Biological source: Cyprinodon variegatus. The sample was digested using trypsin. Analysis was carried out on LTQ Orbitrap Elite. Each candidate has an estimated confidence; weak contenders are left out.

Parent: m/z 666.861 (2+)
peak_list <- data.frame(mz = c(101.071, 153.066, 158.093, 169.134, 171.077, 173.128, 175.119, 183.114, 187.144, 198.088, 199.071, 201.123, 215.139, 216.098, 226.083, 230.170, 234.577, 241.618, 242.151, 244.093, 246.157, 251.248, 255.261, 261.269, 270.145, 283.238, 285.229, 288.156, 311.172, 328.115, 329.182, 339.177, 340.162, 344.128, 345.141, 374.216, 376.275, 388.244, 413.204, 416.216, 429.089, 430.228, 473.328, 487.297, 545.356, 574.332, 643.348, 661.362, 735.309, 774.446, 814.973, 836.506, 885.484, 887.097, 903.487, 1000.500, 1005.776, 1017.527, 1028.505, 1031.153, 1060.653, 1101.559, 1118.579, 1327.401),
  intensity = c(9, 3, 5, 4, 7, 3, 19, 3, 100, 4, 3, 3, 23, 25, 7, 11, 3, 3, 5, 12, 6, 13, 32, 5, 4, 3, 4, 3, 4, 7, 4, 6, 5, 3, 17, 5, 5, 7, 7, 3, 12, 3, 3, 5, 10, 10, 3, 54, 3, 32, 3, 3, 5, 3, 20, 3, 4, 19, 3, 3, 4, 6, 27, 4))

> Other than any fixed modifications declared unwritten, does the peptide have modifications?
No reportable modification.

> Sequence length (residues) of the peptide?
Residue count: 12.

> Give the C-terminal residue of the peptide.
That is arginine (R).

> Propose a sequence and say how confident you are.
* TLTNEISSLQAR, confident

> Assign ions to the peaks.
187.14 -> a2+, 661.36 -> y6+, 774.45 -> y7+, 1118.58 -> y10+, 216.10 -> internal TN, 215.14 -> b2+, 903.49 -> y8+, 1017.53 -> y9+, 175.12 -> y1+, 345.14 -> internal TNE, 244.09 -> internal NE, 574.33 -> y5+, 101.07 -> Q immonium, 413.20 -> b4-NH3+, 226.08 -> internal NE-H2O, 246.16 -> y2+, 1101.56 -> y10-NH3+, 242.15 -> internal LQ, 885.48 -> y8-H2O+, 158.09 -> y1-NH3+, 487.30 -> y4+, 374.22 -> y3+, 270.15 -> internal ISS-H2O, 198.09 -> internal TN-H2O, 311.17 -> internal LTN-H2O, 329.18 -> internal LTN, 1000.50 -> y9-NH3+, 201.12 -> internal IS, 183.11 -> internal IS-H2O, 173.13 -> internal IS-CO, 643.35 -> y6-H2O+, 430.23 -> b4+, 288.16 -> internal ISS, 416.22 -> internal SSLQ

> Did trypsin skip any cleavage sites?
Missed sites: 0.

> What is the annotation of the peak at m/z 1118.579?
The signal at m/z 1118.579 corresponds to y10+, namely the last 10 residues (TNEISSLQAR), charge 1+.

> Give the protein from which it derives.
Dolichyl-diphosphooligosaccharide--protein glycosyltransferase subunit 1 (A0A3Q2GGC5), residues 518 to 529; it is shared, with other genes numbering 3.

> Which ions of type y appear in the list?
y1, y2, y3, y4, y5, y6, y7, y8, y9 and y10.